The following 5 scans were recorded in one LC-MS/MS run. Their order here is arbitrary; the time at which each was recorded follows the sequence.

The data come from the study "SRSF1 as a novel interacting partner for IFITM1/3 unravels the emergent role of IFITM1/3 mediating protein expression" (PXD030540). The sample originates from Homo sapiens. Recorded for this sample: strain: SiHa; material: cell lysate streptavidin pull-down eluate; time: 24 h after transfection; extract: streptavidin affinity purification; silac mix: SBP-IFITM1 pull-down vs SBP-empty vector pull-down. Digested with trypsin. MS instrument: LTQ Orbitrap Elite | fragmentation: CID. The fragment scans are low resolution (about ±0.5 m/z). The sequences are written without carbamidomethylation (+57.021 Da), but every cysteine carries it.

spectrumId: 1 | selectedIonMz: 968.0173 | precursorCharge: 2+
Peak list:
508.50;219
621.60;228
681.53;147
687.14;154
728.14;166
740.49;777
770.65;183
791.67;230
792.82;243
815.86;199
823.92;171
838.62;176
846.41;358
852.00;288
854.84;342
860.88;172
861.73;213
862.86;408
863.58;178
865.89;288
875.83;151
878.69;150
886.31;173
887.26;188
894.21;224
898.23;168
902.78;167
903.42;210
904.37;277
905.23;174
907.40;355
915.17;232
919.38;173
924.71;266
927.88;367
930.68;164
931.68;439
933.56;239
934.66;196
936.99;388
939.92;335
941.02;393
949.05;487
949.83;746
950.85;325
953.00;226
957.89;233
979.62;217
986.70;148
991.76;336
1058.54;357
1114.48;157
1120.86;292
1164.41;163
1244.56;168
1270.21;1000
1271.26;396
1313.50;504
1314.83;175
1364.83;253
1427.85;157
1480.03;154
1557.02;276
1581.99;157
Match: LLQTDDEEEAGLLELLK(+6.02)
Confidence: high, 99%
Ion assignments: 508.50 is y4+, 621.60 is y5+, 740.49 is y13++, 791.67 is y7+, 862.86 is y8+, 991.76 is y9+, 1120.86 is y10+, 1314.83 is b12+, 1364.83 is y12+, 1427.85 is b13+, 1480.03 is y13+, 1557.02 is b14+
Elution time: 72.7 minutes

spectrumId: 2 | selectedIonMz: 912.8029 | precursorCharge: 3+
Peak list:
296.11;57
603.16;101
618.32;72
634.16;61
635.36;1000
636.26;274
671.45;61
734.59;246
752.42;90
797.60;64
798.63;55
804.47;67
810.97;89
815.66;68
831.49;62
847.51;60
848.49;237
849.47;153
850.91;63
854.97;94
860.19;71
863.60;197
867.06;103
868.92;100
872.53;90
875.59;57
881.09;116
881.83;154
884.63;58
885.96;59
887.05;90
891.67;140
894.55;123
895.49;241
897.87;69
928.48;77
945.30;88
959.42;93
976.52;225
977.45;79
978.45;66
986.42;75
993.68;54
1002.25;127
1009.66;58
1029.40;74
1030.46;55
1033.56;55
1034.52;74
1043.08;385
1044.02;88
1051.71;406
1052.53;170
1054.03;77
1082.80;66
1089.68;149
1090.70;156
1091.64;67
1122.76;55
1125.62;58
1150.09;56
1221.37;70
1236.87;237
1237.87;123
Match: EK(+6.02)PYFPIPEEYTFIQNVPLEDR(+6.02)
Confidence: high, 99%
Ion assignments: 296.11 is y2+, 635.36 is y5+, 636.26 is y5+ M+1, 671.45 is b5+, 734.59 is y6+, 831.49 is y7-NH3+, 848.49 is y7+, 849.47 is y7+ M+1, 863.60 is b7-H2O+, 881.09 is b14++, 928.48 is y15++, 945.30 is b15++, 976.52 is y8+, 977.45 is y8+ M+1, 1002.25 is b16++, 1033.56 is y17++, 1051.71 is b17++, 1089.68 is y9+, 1090.70 is b9-NH3+, 1091.64 is b9-NH3+ M+1, 1221.37 is b20++, 1236.87 is y10+ or b10+
Elution time: 68.5 minutes

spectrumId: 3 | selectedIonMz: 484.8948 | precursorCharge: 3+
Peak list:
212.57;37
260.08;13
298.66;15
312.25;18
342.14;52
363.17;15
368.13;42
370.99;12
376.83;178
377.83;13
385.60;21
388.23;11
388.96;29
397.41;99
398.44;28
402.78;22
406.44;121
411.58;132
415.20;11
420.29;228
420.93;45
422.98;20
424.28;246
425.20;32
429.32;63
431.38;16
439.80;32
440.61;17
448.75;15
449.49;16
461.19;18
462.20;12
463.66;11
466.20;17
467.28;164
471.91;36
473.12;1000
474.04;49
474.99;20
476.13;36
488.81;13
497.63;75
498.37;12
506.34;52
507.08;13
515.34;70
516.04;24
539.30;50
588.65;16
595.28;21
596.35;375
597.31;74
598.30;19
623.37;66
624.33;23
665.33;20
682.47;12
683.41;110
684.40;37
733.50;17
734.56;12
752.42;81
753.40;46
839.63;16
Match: EFHLNESGDPSSK(+6.02)
Confidence: high, 99%
Ion assignments: 342.14 is y7++, 376.83 is b6-H2O++, 406.44 is y8++ or y4-H2O+, 420.29 is b7-H2O++, 424.28 is y4+, 425.20 is y4+ M+1, 429.32 is b7++, 515.34 is b9++, 539.30 is y5+, 596.35 is y6+, 597.31 is y6+ M+1, 623.37 is b5-H2O+, 683.41 is y7+, 684.40 is y7+ M+1, 752.42 is b6-H2O+
Elution time: 35.4 minutes

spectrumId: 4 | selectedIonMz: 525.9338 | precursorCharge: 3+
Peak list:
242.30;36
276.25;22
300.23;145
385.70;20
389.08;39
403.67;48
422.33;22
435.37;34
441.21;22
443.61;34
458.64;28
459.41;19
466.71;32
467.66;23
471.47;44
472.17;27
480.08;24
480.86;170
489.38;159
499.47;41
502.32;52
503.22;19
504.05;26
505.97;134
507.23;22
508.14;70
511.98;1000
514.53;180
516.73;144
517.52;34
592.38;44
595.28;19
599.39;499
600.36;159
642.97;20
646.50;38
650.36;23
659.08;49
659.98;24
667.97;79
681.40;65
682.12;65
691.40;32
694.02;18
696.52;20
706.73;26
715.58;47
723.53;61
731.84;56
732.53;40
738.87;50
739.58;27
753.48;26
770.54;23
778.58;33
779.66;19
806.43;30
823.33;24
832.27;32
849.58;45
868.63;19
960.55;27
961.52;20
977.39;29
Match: LKECCDK(+43.01)PLLEK
Confidence: fairly high, 90%
Ion assignments: 242.30 is b2+, 276.25 is y2+, 300.23 is y5++, 403.67 is b6++, 489.38 is b7++, 502.32 is y4+, 503.22 is y4+ M+1, 514.53 is y8-H2O++, 599.39 is y5+, 600.36 is y5+ M+1, 667.97 is y10++, 691.40 is b5+, 731.84 is y11++, 770.54 is y6+, 806.43 is b6+, 977.39 is b7+
Elution time: 37.8 minutes

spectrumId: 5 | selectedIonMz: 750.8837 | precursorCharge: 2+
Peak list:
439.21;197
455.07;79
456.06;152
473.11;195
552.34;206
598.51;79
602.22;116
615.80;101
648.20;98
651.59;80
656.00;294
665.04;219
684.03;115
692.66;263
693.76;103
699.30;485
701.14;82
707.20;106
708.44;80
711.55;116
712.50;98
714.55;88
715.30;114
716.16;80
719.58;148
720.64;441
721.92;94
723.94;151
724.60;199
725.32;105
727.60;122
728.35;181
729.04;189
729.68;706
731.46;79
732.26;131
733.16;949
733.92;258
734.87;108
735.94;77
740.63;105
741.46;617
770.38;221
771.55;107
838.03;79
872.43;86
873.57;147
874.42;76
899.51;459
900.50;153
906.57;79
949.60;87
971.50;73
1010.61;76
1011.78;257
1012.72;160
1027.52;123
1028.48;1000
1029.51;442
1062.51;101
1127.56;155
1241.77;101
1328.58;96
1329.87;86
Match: TASNVEEAFINTAK(+6.02)
Confidence: high, 99%
Ion assignments: 439.21 is y4+, 455.07 is b5-H2O+, 473.11 is b5+, 552.34 is y5+, 602.22 is b6+, 665.04 is y12++, 699.30 is y6+, 731.46 is b7+, 741.46 is p-H2O++, 770.38 is y7+, 771.55 is y7+ M+1, 899.51 is y8+, 900.50 is y8+ M+1, 1010.61 is y9-H2O+, 1028.48 is y9+, 1029.51 is y9+ M+1, 1062.51 is b10+, 1127.56 is y10+, 1328.58 is y12+
Elution time: 49.6 minutes